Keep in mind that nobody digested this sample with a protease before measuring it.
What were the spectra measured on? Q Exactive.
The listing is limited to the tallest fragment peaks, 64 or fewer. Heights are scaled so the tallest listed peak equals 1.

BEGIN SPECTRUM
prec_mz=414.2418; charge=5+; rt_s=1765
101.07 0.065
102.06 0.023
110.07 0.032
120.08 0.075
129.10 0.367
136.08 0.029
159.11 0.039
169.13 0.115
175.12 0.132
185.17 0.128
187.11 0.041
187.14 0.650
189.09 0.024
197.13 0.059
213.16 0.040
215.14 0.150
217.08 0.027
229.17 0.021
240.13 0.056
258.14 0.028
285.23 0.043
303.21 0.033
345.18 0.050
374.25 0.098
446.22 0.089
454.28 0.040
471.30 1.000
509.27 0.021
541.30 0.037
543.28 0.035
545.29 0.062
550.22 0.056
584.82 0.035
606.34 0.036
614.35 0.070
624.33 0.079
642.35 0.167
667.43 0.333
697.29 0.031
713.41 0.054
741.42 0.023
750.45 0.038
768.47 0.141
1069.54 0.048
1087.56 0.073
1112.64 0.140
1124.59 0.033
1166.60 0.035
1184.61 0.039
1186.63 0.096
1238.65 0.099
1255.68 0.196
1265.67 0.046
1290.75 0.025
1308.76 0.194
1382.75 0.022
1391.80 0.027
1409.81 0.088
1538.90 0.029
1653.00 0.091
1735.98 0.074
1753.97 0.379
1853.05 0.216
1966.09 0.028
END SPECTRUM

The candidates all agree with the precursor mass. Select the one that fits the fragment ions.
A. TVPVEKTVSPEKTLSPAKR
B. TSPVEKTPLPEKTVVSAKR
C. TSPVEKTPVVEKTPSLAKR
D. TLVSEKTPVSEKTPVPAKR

D fits best. In terms of matched b and y ions, the counts are 4 for A, 6 for B, 6 for C and 12 for D.

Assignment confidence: secure, 99%
Peaks accounted for:
471.30	y4
187.14	a2
1753.97	y16
667.43	y6
1853.05	y17
1308.76	y12
642.35	internal PVSEKT
215.14	b2
768.47	y7
1112.64	y10
175.12	y1
185.17	internal LV-CO
374.25	y3
446.22	internal SEKT
1409.81	y13
1735.98	y16-H2O
197.13	b2-H2O
240.13	internal EK-H2O
345.18	internal SEK
187.11	internal VS
454.28	y4-NH3
213.16	internal LV
159.11	internal VS-CO
541.30	internal PVSEK
303.21	y2
258.14	internal EK
217.08	internal SE
1391.80	y13-H2O
1290.75	y12-H2O
189.09	internal SE-CO
741.42	b7-H2O
102.06	immonium E
1382.75	b13-H2O